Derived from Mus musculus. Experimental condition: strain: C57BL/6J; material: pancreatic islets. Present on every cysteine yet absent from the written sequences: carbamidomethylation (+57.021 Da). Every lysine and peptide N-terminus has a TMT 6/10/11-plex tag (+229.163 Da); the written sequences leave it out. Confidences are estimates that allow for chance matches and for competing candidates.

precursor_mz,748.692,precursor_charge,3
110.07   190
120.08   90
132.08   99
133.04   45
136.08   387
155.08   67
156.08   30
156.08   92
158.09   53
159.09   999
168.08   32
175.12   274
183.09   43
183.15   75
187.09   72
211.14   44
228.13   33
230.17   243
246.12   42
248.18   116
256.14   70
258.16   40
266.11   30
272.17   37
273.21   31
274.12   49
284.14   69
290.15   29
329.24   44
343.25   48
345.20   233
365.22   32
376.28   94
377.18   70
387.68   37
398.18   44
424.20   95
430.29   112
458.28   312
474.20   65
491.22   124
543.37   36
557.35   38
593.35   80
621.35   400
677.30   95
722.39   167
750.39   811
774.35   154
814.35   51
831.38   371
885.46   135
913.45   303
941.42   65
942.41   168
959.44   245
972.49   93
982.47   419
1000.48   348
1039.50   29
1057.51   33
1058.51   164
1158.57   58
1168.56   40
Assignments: 175.12 -> y1 +R | 290.15 -> y2 +N(+0.98) | 377.18 -> y3 +S | 491.22 -> y4 +N | 677.30 -> y5 +W | 774.35 -> y6 +P | 387.68 -> y6(2+) | 831.38 -> y7 +G | 959.44 -> y8 +Q | 1058.51 -> y9 +V | 345.20 -> b1 +D | 458.28 -> b2 +L | 621.35 -> b3 +Y | 750.39 -> b4 +E | 913.45 -> b5 +Y | 1000.48 -> b6 +S | 158.09 -> y1-NH3 | 474.20 -> y4-NH3 | 814.35 -> y7-NH3 | 941.42 -> y8-H2O | 942.41 -> y8-NH3 | 982.47 -> b6-H2O | 1168.56 -> b7-H2O | 430.29 -> a2 | 593.35 -> a3 | 722.39 -> a4 | 885.46 -> a5 | 972.49 -> a6 | 155.08 -> int. GP | 228.13 -> int. VQ | 246.12 -> int. SW-CO | 256.14 -> int. PW-CO | 274.12 -> int. SW | 284.14 -> int. PW | 398.18 -> int. PWN | 136.08 -> imm. Y | 159.09 -> imm. W | 230.17 -> whole tag
Best hit: DLYEYSWVQGPWNSN(+0.98)R (99%)
Modified residues: deamidation on N15
Elemental formula: C100[13C]4H143N24[15N]O31
Explained intensity: 82%
From protein: Nicastrin (Ncstn, P57716)
Location: 597-612
Organism: Mus musculus